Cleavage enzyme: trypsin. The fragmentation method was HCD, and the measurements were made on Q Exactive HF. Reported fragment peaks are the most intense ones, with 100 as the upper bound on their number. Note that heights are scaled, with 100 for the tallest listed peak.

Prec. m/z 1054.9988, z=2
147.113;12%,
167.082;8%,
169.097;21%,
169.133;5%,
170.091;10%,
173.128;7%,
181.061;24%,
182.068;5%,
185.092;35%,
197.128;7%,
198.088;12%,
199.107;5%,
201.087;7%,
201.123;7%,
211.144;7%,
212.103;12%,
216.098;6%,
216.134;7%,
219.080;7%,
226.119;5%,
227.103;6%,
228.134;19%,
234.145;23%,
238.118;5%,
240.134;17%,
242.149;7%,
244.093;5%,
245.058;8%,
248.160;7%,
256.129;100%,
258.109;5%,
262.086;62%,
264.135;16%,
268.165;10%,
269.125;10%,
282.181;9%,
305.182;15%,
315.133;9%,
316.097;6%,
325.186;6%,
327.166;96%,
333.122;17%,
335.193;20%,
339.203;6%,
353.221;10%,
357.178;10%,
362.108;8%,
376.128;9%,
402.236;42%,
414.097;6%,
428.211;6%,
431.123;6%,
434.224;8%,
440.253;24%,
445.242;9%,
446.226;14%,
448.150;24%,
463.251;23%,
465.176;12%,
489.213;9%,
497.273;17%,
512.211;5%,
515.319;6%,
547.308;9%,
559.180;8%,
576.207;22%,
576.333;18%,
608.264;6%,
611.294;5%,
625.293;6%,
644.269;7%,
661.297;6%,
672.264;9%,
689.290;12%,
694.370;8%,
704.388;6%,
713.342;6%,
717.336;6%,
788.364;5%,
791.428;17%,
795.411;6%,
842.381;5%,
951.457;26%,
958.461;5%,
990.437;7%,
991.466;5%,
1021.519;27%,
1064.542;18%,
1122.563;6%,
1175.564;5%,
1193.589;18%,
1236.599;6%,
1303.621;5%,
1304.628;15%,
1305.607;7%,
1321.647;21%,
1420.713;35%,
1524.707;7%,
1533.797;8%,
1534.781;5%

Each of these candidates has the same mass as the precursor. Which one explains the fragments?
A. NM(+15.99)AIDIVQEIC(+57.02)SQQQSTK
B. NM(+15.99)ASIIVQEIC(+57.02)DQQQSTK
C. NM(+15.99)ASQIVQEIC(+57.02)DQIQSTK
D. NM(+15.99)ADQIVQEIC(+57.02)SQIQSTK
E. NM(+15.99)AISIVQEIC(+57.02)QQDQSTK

Candidate D: NM(+15.99)ADQIVQEIC(+57.02)SQIQSTK. Count of matched b and y ions: 7 for A, 6 for B, 10 for C, 19 for D and 6 for E.

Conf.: confident
Ion assignments:
147.113 y1
248.160 y2
335.193 y3
463.251 y4
576.333 y5
704.388 y6
791.428 y7
951.457 y8
1064.542 y9
1193.589 y10
1321.647 y11
1420.713 y12
1533.797 y13
262.086 b2
333.122 b3
448.150 b4
576.207 b5
689.290 b6
788.364 b7
445.242 y4-H2O
446.226 y4-NH3
1175.564 y10-H2O
1303.621 y11-H2O
1304.628 y11-NH3
198.088 b2-CH4SO
245.058 b2-NH3
269.125 b3-CH4SO
316.097 b3-NH3
431.123 b4-NH3
512.211 b5-CH4SO
559.180 b5-NH3
625.293 b6-CH4SO
672.264 b6-NH3
661.297 a6
315.133 internal ADQ
357.178 internal DQI
376.128 internal C(+57.02)SQ
489.213 internal IC(+57.02)SQ